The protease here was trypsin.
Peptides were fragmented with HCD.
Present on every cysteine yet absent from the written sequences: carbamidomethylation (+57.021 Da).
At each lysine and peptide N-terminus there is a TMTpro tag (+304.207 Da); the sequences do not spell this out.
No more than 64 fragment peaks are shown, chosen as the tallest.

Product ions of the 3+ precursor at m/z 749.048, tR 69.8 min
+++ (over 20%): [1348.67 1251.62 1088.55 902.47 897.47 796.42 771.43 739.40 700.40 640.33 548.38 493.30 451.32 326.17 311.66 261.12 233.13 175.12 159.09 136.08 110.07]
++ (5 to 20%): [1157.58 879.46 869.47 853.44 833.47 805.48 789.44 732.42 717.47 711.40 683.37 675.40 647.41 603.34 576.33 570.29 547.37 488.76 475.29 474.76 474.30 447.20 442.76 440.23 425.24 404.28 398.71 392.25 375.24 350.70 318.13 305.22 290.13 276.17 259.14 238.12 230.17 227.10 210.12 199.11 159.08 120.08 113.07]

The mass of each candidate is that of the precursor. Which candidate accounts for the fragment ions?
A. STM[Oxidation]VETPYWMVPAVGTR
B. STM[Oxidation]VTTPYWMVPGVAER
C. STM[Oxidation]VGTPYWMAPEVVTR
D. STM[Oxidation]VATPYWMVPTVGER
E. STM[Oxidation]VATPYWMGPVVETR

Option C: STM[Oxidation]VGTPYWMAPEVVTR. Ion types: b and y; matched: 6 for A, 5 for B, 19 for C, 5 for D and 9 for E.

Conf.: secure
Fragment annotation: imm. Y at 136.08 | internal GT at 159.08 | imm. W at 159.09 | y(1) at 175.12 | internal TP at 199.11 | internal PE at 227.10 | internal PY-CO at 233.13 | y(2)-NH3 at 259.14 | internal PY at 261.12 | y(2) at 276.17 | internal WM-CO at 290.13 | tag ion at 305.22 | internal WM at 318.13 | internal PEV at 326.17 | y(6)^2 at 350.70 | y(3) at 375.24 | b(1) at 392.25 | internal PEVV at 425.24 | internal PYW at 447.20 | y(4) at 474.30 | b(2)-H2O at 475.29 | b(2) at 493.30 | b(3)-CH4SO at 576.33 | y(5) at 603.34 | b(3) at 640.33 | b(4)-CH4SO at 675.40 | y(6)-NH3 at 683.37 | y(6) at 700.40 | a(4) at 711.40 | b(5)-CH4SO at 732.42 | b(4) at 739.40 | y(7) at 771.43 | b(5) at 796.42 | b(6)-CH4SO at 833.47 | a(6) at 869.47 | b(6)-H2O at 879.46 | b(6) at 897.47 | y(8) at 902.47 | y(9) at 1088.55 | b(8) at 1157.58 | y(10) at 1251.62 | y(11) at 1348.67